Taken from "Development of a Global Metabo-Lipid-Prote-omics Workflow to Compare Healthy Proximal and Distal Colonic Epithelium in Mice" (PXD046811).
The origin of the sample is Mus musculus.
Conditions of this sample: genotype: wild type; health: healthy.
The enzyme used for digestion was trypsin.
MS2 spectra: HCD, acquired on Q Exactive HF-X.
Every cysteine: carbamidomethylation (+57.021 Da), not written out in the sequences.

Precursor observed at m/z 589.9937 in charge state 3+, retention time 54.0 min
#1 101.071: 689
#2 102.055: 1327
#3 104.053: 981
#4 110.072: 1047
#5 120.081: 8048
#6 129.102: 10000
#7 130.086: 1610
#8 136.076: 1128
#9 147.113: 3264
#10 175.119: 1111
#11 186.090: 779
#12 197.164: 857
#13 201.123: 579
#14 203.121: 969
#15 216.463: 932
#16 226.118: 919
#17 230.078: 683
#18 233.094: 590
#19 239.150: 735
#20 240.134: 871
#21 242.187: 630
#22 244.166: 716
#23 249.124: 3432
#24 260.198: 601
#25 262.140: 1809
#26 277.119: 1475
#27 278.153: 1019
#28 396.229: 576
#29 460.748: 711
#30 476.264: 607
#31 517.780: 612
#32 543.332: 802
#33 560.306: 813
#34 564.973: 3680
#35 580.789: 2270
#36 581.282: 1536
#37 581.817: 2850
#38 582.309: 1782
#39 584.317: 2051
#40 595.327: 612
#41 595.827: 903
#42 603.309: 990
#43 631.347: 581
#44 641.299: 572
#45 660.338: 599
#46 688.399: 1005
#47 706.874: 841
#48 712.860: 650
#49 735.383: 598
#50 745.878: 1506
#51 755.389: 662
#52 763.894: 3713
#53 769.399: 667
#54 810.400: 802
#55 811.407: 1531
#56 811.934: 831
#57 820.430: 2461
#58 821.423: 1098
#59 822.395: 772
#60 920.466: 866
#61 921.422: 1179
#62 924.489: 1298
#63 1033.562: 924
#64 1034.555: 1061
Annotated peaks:
m/z 101.071: Imm-Q
m/z 102.055: Imm-E
m/z 129.102: y1-H2O
m/z 130.086: y1-NH3
m/z 147.113: y1
m/z 242.187: b2
m/z 262.140: y2
m/z 560.306: y5
m/z 584.317: parent-NH3^3
m/z 595.827: b11-H2O^2
m/z 688.399: y6
m/z 706.874: y12^2
m/z 735.383: y13^2
m/z 755.389: y14-NH3^2
m/z 763.894: y14^2
m/z 820.430: y15^2
m/z 821.423: b8-H2O
m/z 822.395: b8-NH3
Assignment: KLGGPQEEQIKNAIDK (0.99)
Calculated mass: 1766.9527 Da
Mass error: +3.7 ppm
Bonds covered: 8 of 15
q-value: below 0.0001
From protein: Transaldolase (Taldo1, Q93092)
Position in protein: 71-86
Species: Mus musculus
Order not shown by the fragments: P5-I10, N12-I14